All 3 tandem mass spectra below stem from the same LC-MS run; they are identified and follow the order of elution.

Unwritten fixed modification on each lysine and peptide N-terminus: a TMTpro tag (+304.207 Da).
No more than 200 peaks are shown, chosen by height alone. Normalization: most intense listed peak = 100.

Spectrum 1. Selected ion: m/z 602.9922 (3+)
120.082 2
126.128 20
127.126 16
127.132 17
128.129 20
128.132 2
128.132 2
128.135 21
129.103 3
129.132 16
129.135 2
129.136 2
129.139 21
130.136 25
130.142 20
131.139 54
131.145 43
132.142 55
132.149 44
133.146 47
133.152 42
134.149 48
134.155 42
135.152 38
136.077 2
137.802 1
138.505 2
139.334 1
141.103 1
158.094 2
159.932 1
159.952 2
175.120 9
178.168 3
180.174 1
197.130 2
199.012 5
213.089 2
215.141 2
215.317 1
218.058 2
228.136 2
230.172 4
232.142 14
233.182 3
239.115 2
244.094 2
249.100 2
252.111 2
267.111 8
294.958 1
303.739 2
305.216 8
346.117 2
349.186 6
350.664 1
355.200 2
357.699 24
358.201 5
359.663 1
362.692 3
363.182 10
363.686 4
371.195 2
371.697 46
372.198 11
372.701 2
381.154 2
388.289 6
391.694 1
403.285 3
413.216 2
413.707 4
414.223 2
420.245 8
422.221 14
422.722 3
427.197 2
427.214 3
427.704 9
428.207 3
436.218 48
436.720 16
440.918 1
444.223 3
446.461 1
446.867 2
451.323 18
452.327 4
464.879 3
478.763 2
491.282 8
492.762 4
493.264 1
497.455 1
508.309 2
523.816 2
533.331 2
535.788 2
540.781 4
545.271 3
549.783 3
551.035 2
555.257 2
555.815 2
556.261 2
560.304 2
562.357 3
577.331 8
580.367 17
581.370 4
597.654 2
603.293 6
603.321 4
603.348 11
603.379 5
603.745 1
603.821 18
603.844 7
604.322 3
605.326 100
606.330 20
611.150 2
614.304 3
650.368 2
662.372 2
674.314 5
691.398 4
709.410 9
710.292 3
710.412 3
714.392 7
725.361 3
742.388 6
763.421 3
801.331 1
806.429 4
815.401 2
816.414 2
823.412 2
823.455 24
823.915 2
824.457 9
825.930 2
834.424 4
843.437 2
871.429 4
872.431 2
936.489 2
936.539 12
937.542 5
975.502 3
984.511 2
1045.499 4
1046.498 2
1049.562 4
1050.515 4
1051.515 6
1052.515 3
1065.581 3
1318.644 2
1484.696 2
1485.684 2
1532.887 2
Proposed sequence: DANHEINEEK
Confidence: 99%
Mass error: +7.9 ppm
Matched intensity: 78%
Source protein: Kalirin (Kalrn, A2CG49)
Protein positions: 1239-1248
Peak annotations: 126.128 reporter ion | 127.126 reporter ion | 127.132 reporter ion | 128.129 reporter ion | 128.132 reporter ion | 128.132 reporter ion | 128.135 reporter ion | 129.132 reporter ion | 129.135 reporter ion | 129.136 reporter ion | 129.139 reporter ion | 130.136 reporter ion | 130.142 reporter ion | 131.139 reporter ion | 131.145 reporter ion | 132.142 reporter ion | 132.149 reporter ion | 133.146 reporter ion | 133.152 reporter ion | 134.149 reporter ion | 134.155 reporter ion | 135.152 reporter ion | 228.136 int. IN | 239.115 int. HE-CO | 244.094 int. NE | 249.100 int. HE-H2O | 252.111 int. NH | 267.111 int. HE | 305.216 tag ion | 362.692 b4-H2O(2+) | 363.182 b4-NH3(2+) | 363.686 b4-NH3(2+) isotope | 371.697 b4(2+) | 372.198 b4(2+) isotope | 372.701 b4(2+) 2nd isotope | 381.154 int. NHE | 420.245 b1 | 427.214 b5-H2O(2+) | 427.704 b5-NH3(2+) | 428.207 b5-NH3(2+) isotope | 436.218 b5(2+) | 436.720 b5(2+) isotope | 451.323 y1 | 452.327 y1 isotope | 491.282 b2 | 492.762 b6(2+) | 493.264 b6(2+) isotope | 540.781 b7-H2O(2+) | 549.783 b7(2+) | 562.357 y2-H2O | 577.331 a3 | 580.367 y2 | 581.370 y2 isotope | 605.326 b3 | 606.330 b3 isotope | 614.304 b8(2+) | 691.398 y3-H2O | 709.410 y3 | 710.412 y3 isotope | 714.392 a4 | 725.361 b4-NH3 | 742.388 b4 | 806.429 y4-NH3 | 823.455 y4 | 824.457 y4 isotope | 843.437 a5 | 871.429 b5 | 872.431 b5 isotope | 936.539 y5 | 937.542 y5 isotope | 984.511 b6 | 1065.581 y6

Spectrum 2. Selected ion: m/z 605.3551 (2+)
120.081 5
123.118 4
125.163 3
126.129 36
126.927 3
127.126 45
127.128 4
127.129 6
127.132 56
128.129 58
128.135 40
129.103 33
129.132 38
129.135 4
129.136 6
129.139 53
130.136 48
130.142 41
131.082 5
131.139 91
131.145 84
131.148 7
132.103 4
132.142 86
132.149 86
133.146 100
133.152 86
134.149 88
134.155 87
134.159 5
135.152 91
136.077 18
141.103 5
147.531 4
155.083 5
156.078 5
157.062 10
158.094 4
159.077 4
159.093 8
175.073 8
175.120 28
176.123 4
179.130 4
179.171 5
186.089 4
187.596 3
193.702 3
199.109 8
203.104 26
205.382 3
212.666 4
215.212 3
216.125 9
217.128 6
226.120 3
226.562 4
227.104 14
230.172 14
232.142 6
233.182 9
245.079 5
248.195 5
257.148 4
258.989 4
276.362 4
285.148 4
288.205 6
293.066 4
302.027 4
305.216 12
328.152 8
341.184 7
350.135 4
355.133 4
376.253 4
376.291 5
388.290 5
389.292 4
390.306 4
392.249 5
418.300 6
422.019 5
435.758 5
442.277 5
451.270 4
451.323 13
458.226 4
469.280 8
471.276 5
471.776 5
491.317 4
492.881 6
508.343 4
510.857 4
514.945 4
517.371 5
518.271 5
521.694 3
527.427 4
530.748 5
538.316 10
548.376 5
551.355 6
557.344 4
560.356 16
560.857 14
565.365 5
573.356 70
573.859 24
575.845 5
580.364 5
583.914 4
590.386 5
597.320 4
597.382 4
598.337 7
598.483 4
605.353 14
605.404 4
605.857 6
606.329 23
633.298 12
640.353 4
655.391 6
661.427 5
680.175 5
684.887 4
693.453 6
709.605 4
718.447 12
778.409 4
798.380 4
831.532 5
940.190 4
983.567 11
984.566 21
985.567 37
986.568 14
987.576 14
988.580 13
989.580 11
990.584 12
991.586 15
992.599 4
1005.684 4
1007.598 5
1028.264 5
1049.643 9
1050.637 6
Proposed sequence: SVVAGLM[+15.9949]GR
Confidence: 90%
Mass error: +7.0 ppm
Matched intensity: 65%
Source protein: Dystonin (Dst, Q91ZU6)
Protein positions: 861-869
Peak annotations: 126.129 reporter ion | 127.126 reporter ion | 127.128 reporter ion | 127.129 reporter ion | 127.132 reporter ion | 128.129 reporter ion | 128.135 reporter ion | 129.132 reporter ion | 129.135 reporter ion | 129.136 reporter ion | 129.139 reporter ion | 130.136 reporter ion | 130.142 reporter ion | 131.139 reporter ion | 131.145 reporter ion | 131.148 reporter ion | 132.142 reporter ion | 132.149 reporter ion | 133.146 reporter ion | 133.152 reporter ion | 134.149 reporter ion | 134.155 reporter ion | 134.159 reporter ion | 135.152 reporter ion | 158.094 y1-NH3 | 175.120 y1 | 176.123 y1 isotope | 232.142 y2 | 305.216 tag ion | 392.249 b1 | 491.317 b2 | 573.356 precursor-CH4SO(2+) | 573.859 precursor-CH4SO(2+) isotope | 590.386 b3 | 605.353 precursor(2+) | 605.857 precursor(2+) isotope | 655.391 y7-CH4SO | 661.427 b4 | 718.447 b5 | 831.532 b6

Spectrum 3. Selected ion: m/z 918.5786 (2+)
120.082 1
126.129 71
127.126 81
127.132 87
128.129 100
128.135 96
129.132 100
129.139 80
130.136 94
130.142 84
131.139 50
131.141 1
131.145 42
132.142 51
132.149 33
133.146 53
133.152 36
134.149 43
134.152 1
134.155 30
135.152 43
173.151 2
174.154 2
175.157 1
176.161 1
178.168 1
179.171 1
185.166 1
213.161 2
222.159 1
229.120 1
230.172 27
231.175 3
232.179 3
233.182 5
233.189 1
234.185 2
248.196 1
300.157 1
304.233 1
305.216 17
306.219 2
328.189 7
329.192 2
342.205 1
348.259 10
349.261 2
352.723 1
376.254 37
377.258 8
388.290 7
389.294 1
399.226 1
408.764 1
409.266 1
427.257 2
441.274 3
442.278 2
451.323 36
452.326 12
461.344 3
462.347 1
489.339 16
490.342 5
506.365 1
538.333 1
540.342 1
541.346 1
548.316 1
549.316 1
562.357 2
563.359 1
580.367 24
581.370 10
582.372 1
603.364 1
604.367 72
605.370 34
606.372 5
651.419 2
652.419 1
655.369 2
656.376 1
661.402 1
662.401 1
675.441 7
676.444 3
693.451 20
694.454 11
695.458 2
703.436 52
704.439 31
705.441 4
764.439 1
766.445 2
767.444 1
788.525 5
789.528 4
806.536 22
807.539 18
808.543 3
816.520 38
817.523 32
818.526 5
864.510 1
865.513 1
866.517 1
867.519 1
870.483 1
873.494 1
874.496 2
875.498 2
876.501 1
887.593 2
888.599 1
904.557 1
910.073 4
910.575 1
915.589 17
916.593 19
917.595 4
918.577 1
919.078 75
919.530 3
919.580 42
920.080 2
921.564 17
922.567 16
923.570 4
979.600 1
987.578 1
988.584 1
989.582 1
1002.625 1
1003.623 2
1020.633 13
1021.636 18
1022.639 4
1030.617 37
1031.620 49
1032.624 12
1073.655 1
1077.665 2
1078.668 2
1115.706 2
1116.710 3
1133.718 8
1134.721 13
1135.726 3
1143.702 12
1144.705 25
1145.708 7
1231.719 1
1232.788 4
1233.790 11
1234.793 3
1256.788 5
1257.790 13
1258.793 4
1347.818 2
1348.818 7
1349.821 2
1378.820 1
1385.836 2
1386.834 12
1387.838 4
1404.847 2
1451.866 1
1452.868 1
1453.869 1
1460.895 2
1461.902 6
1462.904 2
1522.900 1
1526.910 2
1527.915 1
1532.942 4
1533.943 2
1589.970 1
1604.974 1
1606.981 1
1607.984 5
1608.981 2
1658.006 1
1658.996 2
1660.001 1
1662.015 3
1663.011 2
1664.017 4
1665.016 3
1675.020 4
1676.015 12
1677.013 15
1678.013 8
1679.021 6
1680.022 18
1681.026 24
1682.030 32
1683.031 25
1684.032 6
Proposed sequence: ALDVIVDLLEK
Confidence: 99%
Mass error: +8.8 ppm
Matched intensity: 75%
Source protein: Secernin-3 (Scrn3, Q3TMH2)
Protein positions: 126-136
Peak annotations: 126.129 reporter ion | 127.126 reporter ion | 127.132 reporter ion | 128.129 reporter ion | 128.135 reporter ion | 129.132 reporter ion | 129.139 reporter ion | 130.136 reporter ion | 130.142 reporter ion | 131.139 reporter ion | 131.141 reporter ion | 131.145 reporter ion | 132.142 reporter ion | 132.149 reporter ion | 133.146 reporter ion | 133.152 reporter ion | 134.149 reporter ion | 134.152 reporter ion | 134.155 reporter ion | 135.152 reporter ion | 185.166 int. VI-CO | 213.161 int. VI | 229.120 int. LD | 305.216 tag ion | 306.219 tag ion isotope | 328.189 int. LDV | 329.192 int. LDV isotope | 342.205 int. DLL | 348.259 a1 | 349.261 a1 isotope | 376.254 b1 | 377.258 b1 isotope | 427.257 int. DVIV | 441.274 int. LDVI | 442.278 int. LDVI isotope | 451.323 y1 | 452.326 y1 isotope | 461.344 a2 | 462.347 a2 isotope | 489.339 b2 | 490.342 b2 isotope | 562.357 y2-H2O | 563.359 y2-H2O isotope | 580.367 y2 | 581.370 y2 isotope | 582.372 y2 2nd isotope | 604.367 b3 | 605.370 b3 isotope | 606.372 b3 2nd isotope | 675.441 y3-H2O | 676.444 y3-H2O isotope | 693.451 y3 | 694.454 y3 isotope | 695.458 y3 2nd isotope | 703.436 b4 | 704.439 b4 isotope | 705.441 b4 2nd isotope | 788.525 y4-H2O | 789.528 y4-H2O isotope | 806.536 y4 | 807.539 y4 isotope | 808.543 y4 2nd isotope | 816.520 b5 | 817.523 b5 isotope | 818.526 b5 2nd isotope | 887.593 a6 | 888.599 a6 isotope | 915.589 b6 | 916.593 b6 isotope | 917.595 b6 2nd isotope | 918.577 precursor(2+) | 921.564 y5 | 922.567 y5 isotope | 923.570 y5 2nd isotope | 1002.625 y6-H2O | 1020.633 y6 | 1030.617 b7 | 1115.706 y7-H2O | 1116.710 y7-H2O isotope | 1133.718 y7 | 1143.702 b8 | 1232.788 y8 | 1256.788 b9 | 1347.818 y9 | 1385.836 b10 | 1460.895 y10

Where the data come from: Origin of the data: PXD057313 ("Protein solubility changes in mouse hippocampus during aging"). Sample source (organism): Mus musculus. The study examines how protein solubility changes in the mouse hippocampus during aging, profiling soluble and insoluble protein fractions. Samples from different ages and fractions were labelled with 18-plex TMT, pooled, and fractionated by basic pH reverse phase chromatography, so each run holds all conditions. Recorded for this sample: run type: fraction series; material: hippocampus; fraction: 14. The peptides result from digestion with trypsin. The peptide ions were fragmented by HCD; the mass spectrometer was Orbitrap Exploris 480.